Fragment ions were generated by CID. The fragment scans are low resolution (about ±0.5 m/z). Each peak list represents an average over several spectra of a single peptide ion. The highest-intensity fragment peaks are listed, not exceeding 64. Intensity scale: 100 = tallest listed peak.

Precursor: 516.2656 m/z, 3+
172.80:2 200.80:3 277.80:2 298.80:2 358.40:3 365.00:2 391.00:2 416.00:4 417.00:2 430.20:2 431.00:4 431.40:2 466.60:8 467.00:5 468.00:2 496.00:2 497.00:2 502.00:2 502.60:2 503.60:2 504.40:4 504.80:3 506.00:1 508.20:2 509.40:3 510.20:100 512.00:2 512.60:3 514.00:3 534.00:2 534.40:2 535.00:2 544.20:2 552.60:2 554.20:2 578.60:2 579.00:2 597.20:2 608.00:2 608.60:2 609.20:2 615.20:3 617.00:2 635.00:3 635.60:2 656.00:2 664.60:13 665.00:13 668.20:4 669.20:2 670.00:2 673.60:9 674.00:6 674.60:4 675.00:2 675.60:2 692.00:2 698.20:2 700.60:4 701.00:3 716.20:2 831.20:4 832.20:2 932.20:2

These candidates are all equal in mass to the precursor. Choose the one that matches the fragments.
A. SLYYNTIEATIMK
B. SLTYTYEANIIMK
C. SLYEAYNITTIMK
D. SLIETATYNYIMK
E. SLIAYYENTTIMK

D - SLIETATYNYIMK.

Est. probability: 0.99
Marked peaks: 200.80 b2 | 416.00 y6 2+ | 466.60 y7 2+ | 510.20 precursor-H2O 3+ | 578.60 b10 2+ | 615.20 b6 | 664.60 y11-H2O 2+ | 668.20 y5 | 673.60 y11 2+ | 831.20 y6 | 832.20 y6 13C